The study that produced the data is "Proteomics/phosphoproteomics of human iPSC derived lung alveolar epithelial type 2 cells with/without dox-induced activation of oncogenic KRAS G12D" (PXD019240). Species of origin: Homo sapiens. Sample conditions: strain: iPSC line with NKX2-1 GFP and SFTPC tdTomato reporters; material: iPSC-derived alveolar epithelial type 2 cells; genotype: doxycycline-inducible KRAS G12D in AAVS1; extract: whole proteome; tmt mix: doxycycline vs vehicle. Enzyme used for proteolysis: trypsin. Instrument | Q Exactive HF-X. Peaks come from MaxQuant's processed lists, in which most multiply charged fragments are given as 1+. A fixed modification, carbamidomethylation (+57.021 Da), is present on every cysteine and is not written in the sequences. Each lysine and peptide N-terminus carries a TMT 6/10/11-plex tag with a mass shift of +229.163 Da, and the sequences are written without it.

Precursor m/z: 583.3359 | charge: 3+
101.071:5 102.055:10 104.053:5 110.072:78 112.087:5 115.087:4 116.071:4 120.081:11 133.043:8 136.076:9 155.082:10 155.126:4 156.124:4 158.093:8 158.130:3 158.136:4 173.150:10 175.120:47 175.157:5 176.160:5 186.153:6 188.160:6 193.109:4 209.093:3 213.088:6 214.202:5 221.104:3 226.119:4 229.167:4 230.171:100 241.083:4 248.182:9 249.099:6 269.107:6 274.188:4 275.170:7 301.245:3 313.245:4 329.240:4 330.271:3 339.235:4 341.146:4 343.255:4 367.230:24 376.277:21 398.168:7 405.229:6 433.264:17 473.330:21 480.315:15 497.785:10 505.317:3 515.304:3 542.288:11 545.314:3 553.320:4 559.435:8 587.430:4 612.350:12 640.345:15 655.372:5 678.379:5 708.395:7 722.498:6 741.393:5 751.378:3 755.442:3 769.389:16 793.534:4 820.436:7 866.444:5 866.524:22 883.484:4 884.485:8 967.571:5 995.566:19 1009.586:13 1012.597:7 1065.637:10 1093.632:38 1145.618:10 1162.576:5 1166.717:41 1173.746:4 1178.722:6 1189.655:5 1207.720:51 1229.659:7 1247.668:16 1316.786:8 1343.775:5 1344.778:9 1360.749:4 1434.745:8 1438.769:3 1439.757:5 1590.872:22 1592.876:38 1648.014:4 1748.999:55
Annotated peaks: y1 = 175.120, y2 = 274.188, y3 = 405.229, y4 = 542.288, y5 = 655.372, y7 = 883.484, b1 = 587.430, b3++ = 433.264, b4++ = 497.785, b5 = 1093.632, b7 = 1343.775, y1-NH3 = 158.093, a1 = 559.435, a2 = 722.498, a5 = 1065.637, imm. E = 102.055, imm. M = 104.053, imm. H = 110.072, imm. R-NH3 = 112.087, imm. Y = 136.076, whole tag = 230.171
Proposed sequence: KYDEVLHMVR
Certainty: high
Mods: only the fixed ones
Matched intensity: 35%
Bond coverage: 8 of 9
Taxon: Homo sapiens
Observed mass: 1746.986 Da
Order not shown by the fragments: Y2-D3